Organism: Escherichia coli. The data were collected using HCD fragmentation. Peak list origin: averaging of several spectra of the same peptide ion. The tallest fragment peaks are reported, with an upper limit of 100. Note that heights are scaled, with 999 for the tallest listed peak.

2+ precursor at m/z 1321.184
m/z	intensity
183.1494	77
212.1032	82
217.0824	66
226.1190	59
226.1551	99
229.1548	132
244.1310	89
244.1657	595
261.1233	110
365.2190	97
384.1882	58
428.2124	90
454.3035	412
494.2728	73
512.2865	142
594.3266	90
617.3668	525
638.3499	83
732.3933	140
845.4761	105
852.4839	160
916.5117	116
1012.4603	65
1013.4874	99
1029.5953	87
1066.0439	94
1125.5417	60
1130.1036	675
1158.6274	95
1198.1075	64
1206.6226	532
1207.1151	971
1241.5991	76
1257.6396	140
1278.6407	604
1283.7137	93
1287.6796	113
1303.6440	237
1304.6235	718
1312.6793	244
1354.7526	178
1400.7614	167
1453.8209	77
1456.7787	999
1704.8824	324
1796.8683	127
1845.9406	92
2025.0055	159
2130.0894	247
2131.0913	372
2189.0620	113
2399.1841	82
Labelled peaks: 1207.1151: y23++ 13C; 244.1657: y2+; 1206.6226: y23++; 617.3668: y5+; 454.3035: y4+; 2131.0913: y19+ 13C; 2130.0894: y19+; 1312.6793: parent-NH3++; 1400.7614: y12+; 2025.0055: b20+; 512.2865: b6+; 732.3933: y6+; 1796.8683: b18+; 916.5117: y8+; 1287.6796: y11+; 845.4761: y7+; 226.1551: y2-H2O+; 1013.4874: b11+; 1158.6274: y10+; 1029.5953: y9+; 212.1032: internal-PGG; 1241.5991: b13+; 494.2728: b6-H2O+; 1198.1075: y23-NH3++; 226.1190: internal-GAP
Best hit: KTPGGAPSTSEEVLEELALDYPLPK (high)
Modified residues: none; Elemental formula: C118H189N27O41; Bonds covered: 13 of 24; Protein: DNA polymerase I (polA, P00582); Position in protein: 601-625